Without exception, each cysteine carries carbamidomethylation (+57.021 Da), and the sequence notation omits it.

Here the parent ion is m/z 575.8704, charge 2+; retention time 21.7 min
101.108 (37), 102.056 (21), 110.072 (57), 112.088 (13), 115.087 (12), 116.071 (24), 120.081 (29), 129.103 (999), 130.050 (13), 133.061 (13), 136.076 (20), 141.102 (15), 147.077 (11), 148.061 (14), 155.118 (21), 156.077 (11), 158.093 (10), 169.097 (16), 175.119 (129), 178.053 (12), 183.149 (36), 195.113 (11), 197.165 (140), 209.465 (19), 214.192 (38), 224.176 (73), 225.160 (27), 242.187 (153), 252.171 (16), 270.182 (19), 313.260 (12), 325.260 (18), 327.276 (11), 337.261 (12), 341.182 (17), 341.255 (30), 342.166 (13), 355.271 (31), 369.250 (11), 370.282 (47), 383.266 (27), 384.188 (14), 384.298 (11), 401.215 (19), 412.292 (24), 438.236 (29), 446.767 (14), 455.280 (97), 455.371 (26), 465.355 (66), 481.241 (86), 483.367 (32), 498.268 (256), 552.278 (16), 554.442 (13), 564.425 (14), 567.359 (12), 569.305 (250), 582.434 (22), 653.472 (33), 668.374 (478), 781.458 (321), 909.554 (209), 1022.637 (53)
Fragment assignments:
y1 175.119
y3 401.215
y4 498.268
y5 569.305
y6 668.374
y7 781.458
y8 909.554
y8++ 455.280
y9 1022.637
b2 242.187
b3 370.282
b4 483.367
b5 582.434
b6 653.472
y1-NH3 158.093
y3-NH3 384.188
y4-NH3 481.241
y5-NH3 552.278
y8-NH3++ 446.767
b2-H2O 224.176
b2-NH3 225.160
b4-H2O 465.355
b5-H2O 564.425
a1 101.108
a2 214.192
a4 455.371
a5 554.442
precursor-NH3++ 567.359
int(AP-CO) 141.102
int(AP) 169.097
int(PP) 195.113
int(KIV) 341.255
int(IKI) 355.271
int(KIVA) 412.292
immonium E 102.056
immonium R-NH3 112.088
Match: KIKIVAPPER (prob. 0.99)
PTMs: none
Theoretical neutral mass: 1149.7234 Da
Error: +2.5 ppm
Cleavages seen: 8 of 9
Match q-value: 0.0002
Precursor neutral mass: 1149.726 Da

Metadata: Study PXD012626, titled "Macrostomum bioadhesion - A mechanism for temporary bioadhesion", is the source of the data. This sample is of Macrostomum lignano origin. Conditions of this sample: strain: DV1; material: tail tissue; extract: deglycosylated. Peptides were generated by digestion with Lys-N. The measurements used Q Exactive as the mass spectrometer and HCD for fragmentation.